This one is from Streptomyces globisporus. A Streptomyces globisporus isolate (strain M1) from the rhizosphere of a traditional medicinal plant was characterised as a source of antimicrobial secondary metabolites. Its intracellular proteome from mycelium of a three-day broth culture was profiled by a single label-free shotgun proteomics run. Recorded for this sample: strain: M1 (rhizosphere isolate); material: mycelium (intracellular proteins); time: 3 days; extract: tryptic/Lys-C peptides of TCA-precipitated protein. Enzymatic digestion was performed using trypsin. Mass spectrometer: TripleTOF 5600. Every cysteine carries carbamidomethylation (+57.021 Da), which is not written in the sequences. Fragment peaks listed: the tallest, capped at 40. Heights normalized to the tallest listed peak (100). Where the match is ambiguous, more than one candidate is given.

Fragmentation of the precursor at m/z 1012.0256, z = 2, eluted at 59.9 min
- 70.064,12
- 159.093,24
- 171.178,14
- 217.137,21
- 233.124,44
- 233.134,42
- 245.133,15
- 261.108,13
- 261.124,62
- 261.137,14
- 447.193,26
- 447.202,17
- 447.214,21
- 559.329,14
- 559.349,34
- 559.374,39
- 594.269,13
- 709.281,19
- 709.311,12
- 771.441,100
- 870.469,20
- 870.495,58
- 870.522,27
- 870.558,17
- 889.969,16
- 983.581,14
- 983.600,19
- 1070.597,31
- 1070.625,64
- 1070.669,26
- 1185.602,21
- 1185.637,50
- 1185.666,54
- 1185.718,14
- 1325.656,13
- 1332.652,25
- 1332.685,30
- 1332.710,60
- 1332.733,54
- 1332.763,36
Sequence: MLPYWFDSIVPDLLTGR (99%)
Modified residues: none; Error: +4.0 ppm; Matched intensity: 41%; Measured neutral mass: 2022.037 Da
Fragment assignments: P immonium = 70.064, W immonium = 159.093, a2 = 217.137, b2 = 245.133, internal PYW = 447.202, y5 = 559.349, internal PYWF = 594.269, y7 = 771.441, y8 = 870.495, y15++ = 889.969, y9 = 983.581, y10 = 1070.625, y11 = 1185.637, y12 = 1332.710